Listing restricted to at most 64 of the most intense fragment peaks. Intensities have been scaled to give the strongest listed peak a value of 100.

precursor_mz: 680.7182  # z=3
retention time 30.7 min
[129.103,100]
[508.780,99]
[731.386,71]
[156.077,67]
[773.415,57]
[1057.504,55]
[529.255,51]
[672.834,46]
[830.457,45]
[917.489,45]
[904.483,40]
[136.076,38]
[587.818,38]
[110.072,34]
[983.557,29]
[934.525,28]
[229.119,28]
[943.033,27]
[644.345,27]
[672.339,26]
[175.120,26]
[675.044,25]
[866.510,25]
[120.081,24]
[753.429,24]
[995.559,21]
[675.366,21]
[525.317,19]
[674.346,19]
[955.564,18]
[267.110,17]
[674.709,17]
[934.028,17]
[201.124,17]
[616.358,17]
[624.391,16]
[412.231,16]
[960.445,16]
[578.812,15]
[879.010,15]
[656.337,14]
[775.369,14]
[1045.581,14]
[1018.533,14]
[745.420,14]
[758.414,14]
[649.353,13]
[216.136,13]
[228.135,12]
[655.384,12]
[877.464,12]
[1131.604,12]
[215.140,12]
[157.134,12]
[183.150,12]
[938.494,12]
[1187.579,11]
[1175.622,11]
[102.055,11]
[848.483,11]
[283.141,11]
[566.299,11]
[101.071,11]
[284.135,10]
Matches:
1. RVNFVDVSKELEVLKQH: secure
Modifications: none
Chemical formula: C91H150N26O27
Monoisotopic mass: 2039.1164 Da
Bond coverage: 12 of 16
Source protein: Replication protein A (rpa, Q6LYF9)
Organism: Methanococcus maripaludis
Residues the ladder does not order: R1-V5
Labelled peaks:
y1 156.077
y2 284.135
y3 412.231
y4 525.317
y5 624.391
y6 753.429
y7 866.510
y8 995.559
y11++ 655.384
b5 616.358
b6 731.386
b7 830.457
b8 917.489
b9 1045.581
b10++ 587.818
b13++ 758.414
b15++ 879.010
b16++ 943.033
y2-NH3 267.110
b10-H2O++ 578.812
b16-H2O++ 934.028
b16-NH3++ 934.525
prec-H2O+++ 674.709
prec-NH3+++ 675.044
internal-EV-CO 201.124
internal-SK 216.136
internal-EV 229.119
immonium Q 101.071
immonium E 102.055
immonium H 110.072
immonium F 120.081
Probably co-isolated: RVMWTVPLPGQMGFHQR, charge 3, m/z 680.69; its peaks: y1 175.120, b5 674.346, b6 773.415, y6 775.369, y8 960.445, b8 983.557, y9 1057.504

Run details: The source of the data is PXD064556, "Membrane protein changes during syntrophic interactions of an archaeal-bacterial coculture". Species in the dataset: Nitratidesulfovibrio vulgaris str. Hildenborough and Methanococcus maripaludis S2. The digesting enzyme was trypsin. Measured on Orbitrap Exploris 480 (HCD).